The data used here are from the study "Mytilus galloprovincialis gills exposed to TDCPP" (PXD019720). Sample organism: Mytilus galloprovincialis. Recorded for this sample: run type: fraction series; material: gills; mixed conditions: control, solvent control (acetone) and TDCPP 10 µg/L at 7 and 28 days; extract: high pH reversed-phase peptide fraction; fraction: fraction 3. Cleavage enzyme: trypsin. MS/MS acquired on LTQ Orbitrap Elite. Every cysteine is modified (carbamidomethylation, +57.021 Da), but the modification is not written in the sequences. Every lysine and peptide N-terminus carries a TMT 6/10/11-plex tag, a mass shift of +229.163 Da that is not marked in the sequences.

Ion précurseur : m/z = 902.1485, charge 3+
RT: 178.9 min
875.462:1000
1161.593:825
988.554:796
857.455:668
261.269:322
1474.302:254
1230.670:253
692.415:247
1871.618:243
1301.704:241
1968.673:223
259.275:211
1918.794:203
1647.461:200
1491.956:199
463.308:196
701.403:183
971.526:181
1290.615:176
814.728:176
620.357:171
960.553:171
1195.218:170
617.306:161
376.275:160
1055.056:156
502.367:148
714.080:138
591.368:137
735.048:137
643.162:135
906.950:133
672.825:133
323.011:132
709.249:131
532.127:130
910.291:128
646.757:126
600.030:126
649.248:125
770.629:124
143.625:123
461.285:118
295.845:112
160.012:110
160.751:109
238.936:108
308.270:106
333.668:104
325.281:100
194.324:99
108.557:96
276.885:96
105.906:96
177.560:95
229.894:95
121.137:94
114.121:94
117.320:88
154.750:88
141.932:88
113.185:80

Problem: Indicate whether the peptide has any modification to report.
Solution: None.

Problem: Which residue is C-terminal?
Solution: Lysine (K).

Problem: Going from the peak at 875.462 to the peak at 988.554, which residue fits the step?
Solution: The spacing comes out at 113.092. That corresponds to leucine or isoleucine (L/I), residue mass 113.084.

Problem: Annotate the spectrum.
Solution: 376.28: y(1) +K | 463.31: y(2) +S | 591.37: y(3) +Q | 692.42: y(4) +T | 1161.59: y(8) | 1290.62: y(9) +E | 701.40: b(5) | 875.46: b(7) +SS | 988.55: b(8) +I | 1230.67: b(10) +LE | 1301.70: b(11) +A | 857.46: b(7)-H2O | 960.55: a(8)

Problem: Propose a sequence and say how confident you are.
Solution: AVVSDSSILEALEPEQDTQSK
Certainty: 99%
Not ruled out: none found

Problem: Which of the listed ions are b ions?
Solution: b5, b7, b8, b10 and b11.

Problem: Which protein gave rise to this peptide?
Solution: Nuclear pore complex protein Nup210 (MGAL_10B008439, A0A8B6F7I0), residues 1694 to 1714.

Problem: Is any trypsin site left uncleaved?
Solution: The peptide contains none.